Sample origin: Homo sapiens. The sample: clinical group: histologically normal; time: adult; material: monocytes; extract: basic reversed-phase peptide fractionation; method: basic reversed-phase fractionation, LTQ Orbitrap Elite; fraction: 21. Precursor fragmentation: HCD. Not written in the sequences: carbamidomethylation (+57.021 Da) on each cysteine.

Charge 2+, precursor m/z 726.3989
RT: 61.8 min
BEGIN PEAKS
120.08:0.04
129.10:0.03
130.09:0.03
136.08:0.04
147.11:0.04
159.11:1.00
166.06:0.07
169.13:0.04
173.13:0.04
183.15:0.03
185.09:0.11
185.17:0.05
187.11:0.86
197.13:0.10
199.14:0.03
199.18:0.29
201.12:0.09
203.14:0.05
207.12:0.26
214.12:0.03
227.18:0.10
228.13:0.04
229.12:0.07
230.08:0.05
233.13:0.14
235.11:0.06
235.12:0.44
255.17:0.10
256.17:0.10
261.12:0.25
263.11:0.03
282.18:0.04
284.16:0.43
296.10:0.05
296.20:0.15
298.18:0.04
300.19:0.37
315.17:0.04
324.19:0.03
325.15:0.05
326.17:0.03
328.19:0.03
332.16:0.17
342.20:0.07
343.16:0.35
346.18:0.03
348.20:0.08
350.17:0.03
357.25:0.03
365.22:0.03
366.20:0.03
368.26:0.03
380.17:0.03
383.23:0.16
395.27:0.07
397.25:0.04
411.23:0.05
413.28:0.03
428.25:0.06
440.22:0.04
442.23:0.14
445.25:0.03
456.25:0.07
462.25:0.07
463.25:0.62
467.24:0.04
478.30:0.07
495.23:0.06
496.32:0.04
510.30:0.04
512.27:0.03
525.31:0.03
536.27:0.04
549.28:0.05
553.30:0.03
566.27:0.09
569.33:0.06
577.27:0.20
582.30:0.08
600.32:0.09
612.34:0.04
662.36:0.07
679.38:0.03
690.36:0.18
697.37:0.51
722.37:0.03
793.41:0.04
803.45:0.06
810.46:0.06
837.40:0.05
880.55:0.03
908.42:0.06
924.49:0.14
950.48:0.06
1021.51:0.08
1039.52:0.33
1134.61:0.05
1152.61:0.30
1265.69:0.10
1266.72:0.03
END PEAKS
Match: SVILDNLPHPYAI - secure
Formula: C68H106N16O19; Calculated mass: 1450.7820 Da; Mass error: +0.8 ppm; Bond coverage: 10 of 12; Protein: Sortilin-related receptor (SORL1, Q92673); Protein positions: 954-966; Taxon: Homo sapiens
Annotation: 136.08 = imm(Y), 159.11 = a2, 187.11 = b2, 199.18 = int IL-CO, 201.12 = int LD-CO, 203.14 = y2, 207.12 = int PH-CO, 227.18 = int IL, 228.13 = int NL, 229.12 = int LD, 230.08 = int DN, 233.13 = int PY-CO, 235.11 = int YA, 235.12 = int PH, 261.12 = int PY, 282.18 = b3-H2O, 300.19 = b3, 332.16 = int PYA, 342.20 = int ILD, 343.16 = int LDN, 348.20 = int LPH, 366.20 = y3, 395.27 = b4-H2O, 413.28 = b4, 440.22 = int DNLP, 445.25 = y4-H2O, 456.25 = int ILDN, 462.25 = int NLPH, 463.25 = y4, 495.23 = int PHPY, 510.30 = b5-H2O, 566.27 = int PHPYA, 600.32 = y5, 697.37 = y6, 810.46 = y7, 924.49 = y8, 1021.51 = y9-H2O, 1039.52 = y9, 1152.61 = y10, 1265.69 = y11